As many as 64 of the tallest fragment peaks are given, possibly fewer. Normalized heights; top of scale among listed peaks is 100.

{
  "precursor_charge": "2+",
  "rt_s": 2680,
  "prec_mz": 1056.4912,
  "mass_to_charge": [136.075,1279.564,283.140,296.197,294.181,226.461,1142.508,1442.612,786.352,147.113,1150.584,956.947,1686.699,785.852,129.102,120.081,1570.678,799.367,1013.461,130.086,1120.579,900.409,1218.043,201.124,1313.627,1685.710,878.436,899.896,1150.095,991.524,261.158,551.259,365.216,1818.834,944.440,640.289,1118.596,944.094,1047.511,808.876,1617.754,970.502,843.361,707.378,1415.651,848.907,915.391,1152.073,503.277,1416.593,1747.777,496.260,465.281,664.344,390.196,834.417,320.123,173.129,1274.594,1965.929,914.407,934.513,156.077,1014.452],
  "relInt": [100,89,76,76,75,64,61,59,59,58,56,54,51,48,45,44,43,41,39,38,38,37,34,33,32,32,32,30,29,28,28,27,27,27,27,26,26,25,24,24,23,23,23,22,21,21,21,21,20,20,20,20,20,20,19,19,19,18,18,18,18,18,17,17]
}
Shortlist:
#1 VTLLDGAYHEVDSSEMAFK 90%
Precursor mass error: -9.6 ppm
Share of listed intensity explained: 58%
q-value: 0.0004
Order not fixed by the main ion series: V1-T2, G6-A7, S13-E15
Ion assignments: y1 (147.113), y2 (294.181), y3 (365.216), y4 (496.260), y7 (799.367), y8 (914.407), y9 (1013.461), y10 (1142.508), y11 (1279.564), y11^2 (640.289), y12 (1442.612), y14 (1570.678), y14^2 (785.852), y15 (1685.710), y15^2 (843.361), y16^2 (899.896), b2 (201.124), b9 (970.502), b12 (1313.627), b15^2 (808.876), b16 (1747.777), b17 (1818.834), y1-H2O (129.102), y1-NH3 (130.086), b3-H2O (296.197), a2 (173.129), precursor-H2O^2 (1047.511), Imm-F (120.081), Imm-Y (136.075), y14^2 iso1 (786.352), y15 iso1 (1686.699)

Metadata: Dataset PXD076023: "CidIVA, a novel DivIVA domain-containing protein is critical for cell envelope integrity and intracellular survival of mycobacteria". The study examines the function of DivIVA-domain proteins of Mycobacterium smegmatis, here the interaction partners of Msm5083 in lipid biogenesis. Anti-FLAG immunoprecipitates from a strain expressing 3XFLAG-tagged Msm5083 and from a control strain carrying the empty 3XFLAG vector, both grown 12 h, were compared in four biological replicates each. FLAG immunoprecipitation from cell lysates; reduction with TCEP, alkylation with iodoacetamide, trypsin digestion 16 h at 37 °C, C18 cleanup; LC-MS/MS on Orbitrap, Proteome Discoverer results. Experimental condition: organism: Mycobacterium smegmatis; material: cell lysate immunoprecipitate; treatment: anti-FLAG pull-down; time: 12 h growth. Proteolysis: trypsin. Instrument used: orbitrap. Fragmentation used: HCD.